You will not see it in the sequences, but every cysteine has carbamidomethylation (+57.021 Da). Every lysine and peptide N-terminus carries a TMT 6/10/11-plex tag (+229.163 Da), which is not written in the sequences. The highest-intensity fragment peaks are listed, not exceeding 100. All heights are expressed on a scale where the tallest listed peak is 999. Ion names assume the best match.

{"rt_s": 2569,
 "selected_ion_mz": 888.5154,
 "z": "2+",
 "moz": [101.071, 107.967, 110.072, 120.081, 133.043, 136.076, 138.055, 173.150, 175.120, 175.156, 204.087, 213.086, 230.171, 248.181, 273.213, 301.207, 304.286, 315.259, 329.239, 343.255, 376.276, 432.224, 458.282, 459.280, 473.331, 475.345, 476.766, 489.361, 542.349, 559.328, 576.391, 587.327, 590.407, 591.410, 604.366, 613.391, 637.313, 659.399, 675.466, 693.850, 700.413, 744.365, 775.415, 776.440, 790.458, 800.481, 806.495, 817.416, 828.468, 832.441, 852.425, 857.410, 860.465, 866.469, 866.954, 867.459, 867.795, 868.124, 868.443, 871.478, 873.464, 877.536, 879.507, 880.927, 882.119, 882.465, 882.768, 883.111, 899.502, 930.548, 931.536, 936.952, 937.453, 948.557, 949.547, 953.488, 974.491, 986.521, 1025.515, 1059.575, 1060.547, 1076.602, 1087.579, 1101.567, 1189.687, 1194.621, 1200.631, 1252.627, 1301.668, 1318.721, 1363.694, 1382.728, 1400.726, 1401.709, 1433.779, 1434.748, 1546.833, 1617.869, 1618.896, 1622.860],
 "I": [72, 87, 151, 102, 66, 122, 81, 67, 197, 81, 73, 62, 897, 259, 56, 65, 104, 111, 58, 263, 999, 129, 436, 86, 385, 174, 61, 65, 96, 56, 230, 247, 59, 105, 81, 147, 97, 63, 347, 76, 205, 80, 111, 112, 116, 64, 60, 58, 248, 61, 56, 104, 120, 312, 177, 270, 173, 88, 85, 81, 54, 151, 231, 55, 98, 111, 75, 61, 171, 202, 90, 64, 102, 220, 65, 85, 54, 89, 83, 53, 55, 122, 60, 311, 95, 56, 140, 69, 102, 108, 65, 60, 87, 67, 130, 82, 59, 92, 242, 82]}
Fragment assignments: 376.276 -> y1 +K; 475.345 -> y2 +V; 576.391 -> y3 +T; 675.466 -> y4 +V; 877.536 -> y6 +SD; 948.557 -> y7 +A; 1076.602 -> y8 +Q; 1189.687 -> y9 +L; 1318.721 -> y10 +E; 1433.779 -> y11 +D; 343.255 -> b1 +L; 458.282 -> b2 +D; 587.327 -> b3 +E; 700.413 -> b4 +L; 828.468 -> b5 +Q; 899.502 -> b6 +A; 986.521 -> b7 +S; 1101.567 -> b8 +D; 1200.631 -> b9 +V; 1301.668 -> b10 +T; 1400.726 -> b11 +V; 930.548 -> y7-H2O; 931.536 -> y7-NH3; 1059.575 -> y8-NH3; 882.465 -> b6-NH3; 1382.728 -> b11-H2O; 315.259 -> a1; 559.328 -> a3; 879.507 -> precursor-H2O 2+; 101.071 -> Q immonium; 230.171 -> intact tag
Sequences that fit:
1. LDELQASDVTVK: 0.99
PTMs: only the fixed ones; Elemental formula: C72[13C]8H136N16[15N]2O26; Monoisotopic mass: 1775.0082 Da; Explained intensity: 49%; Bonds covered: 11 of 11; Protein's organism: Rattus norvegicus; Residues whose order the peaks leave open: none

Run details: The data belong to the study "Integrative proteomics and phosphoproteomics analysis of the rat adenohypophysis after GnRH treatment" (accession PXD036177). The specimen is from Rattus norvegicus. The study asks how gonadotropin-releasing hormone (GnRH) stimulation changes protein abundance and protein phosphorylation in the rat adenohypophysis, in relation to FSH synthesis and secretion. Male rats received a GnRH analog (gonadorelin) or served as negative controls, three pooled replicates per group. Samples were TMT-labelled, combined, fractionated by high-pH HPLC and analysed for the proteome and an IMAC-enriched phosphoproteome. Sample details: material: adenohypophysis; multiplexed conditions: negative control and GnRH (gonadorelin) treated. The peptides result from digestion with trypsin. Recorded with HCD fragmentation (instrument: Q Exactive HF).